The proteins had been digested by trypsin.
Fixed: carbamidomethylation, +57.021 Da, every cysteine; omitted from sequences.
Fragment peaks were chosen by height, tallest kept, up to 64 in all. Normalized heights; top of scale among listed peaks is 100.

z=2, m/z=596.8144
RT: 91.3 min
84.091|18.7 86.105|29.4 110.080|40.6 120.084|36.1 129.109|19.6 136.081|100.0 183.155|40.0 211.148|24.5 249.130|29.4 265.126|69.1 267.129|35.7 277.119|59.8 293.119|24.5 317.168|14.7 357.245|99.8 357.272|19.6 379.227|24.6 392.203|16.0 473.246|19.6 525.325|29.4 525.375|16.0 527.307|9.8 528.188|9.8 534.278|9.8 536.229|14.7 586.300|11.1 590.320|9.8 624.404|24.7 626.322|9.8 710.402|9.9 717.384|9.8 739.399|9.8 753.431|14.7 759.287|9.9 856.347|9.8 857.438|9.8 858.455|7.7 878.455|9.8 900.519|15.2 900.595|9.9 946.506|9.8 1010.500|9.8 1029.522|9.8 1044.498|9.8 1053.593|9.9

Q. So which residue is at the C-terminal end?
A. K (lysine).

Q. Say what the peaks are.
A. {"136.081": "a1", "265.126": "a2", "293.119": "b2", "357.245": "y3", "379.227": "int. PAPL", "525.325": "y5", "624.404": "y6", "753.431": "y7", "900.519": "y8", "1029.522": "y9"}

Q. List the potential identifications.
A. YEFEVPAPLK
Chance of being right: 0.99
Runners-up: -

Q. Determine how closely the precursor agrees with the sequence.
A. Computed m/z 596.8161, giving -2.8 ppm error.

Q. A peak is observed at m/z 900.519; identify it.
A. m/z 900.519 is assigned as y8, that is, the last 8 residues (FEVPAPLK), charge 1+.